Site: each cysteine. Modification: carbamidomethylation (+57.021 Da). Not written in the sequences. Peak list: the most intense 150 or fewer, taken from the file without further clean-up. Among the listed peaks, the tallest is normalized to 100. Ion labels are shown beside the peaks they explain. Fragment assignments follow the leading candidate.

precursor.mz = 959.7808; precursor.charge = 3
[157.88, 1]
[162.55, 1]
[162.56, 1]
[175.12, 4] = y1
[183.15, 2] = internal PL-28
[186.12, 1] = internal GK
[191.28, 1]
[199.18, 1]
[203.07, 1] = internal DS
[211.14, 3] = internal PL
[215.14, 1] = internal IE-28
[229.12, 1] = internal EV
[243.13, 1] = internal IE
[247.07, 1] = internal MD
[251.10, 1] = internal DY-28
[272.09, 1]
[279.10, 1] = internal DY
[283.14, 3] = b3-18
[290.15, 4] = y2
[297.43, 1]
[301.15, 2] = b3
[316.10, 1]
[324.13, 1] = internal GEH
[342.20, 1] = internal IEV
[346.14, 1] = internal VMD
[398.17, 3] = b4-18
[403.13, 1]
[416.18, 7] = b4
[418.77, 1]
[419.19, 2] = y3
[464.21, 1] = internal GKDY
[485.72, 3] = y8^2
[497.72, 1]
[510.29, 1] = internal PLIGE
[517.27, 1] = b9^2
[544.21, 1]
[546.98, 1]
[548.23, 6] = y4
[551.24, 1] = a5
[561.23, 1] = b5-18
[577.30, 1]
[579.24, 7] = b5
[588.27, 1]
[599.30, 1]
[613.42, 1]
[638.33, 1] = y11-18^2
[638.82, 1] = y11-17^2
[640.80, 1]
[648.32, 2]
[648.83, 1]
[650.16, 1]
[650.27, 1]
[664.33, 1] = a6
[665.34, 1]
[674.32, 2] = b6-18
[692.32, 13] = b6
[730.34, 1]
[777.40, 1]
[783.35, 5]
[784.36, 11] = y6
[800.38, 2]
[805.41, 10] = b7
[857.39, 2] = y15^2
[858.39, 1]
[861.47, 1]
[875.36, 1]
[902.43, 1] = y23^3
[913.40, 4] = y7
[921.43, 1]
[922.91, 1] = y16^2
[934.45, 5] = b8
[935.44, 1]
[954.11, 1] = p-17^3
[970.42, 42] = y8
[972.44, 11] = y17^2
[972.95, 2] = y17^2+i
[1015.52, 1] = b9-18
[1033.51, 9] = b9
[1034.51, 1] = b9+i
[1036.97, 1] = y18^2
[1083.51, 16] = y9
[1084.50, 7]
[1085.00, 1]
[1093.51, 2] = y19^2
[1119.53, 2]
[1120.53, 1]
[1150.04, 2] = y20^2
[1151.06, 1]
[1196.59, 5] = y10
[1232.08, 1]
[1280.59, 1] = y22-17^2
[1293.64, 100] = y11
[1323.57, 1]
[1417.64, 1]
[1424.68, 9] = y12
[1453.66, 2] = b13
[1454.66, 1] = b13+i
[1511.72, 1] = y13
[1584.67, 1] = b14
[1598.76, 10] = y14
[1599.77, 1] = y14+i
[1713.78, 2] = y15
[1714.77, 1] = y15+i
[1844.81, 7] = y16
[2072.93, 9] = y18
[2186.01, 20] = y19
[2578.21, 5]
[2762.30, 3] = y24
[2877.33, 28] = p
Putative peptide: DGKDYIIEVMDSSMPLIGEHVEEDR
Chance of being right: 0.99
Mods: none
Chemical formula: C122H193N31O45S2
Theoretical neutral mass: 2876.3208 Da
Precursor mass error: -0.1 ppm
Intensity explained: 89%
Bonds covered: 23 of 24
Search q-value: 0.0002
Protein match: Synapsin-3 (syn3, A0A6P6K4U1)
Observed mass: 2876.321 Da
Stretches of unproven order: H20-V21

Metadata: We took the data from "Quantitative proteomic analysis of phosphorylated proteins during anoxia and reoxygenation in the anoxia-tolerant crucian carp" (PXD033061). Sampled organism(s): Carassius carassius. Experimental condition: material: brain; extract: phosphopeptides (TiO2 enrichment). Proteins were proteolysed with trypsin. Instrument = Q Exactive.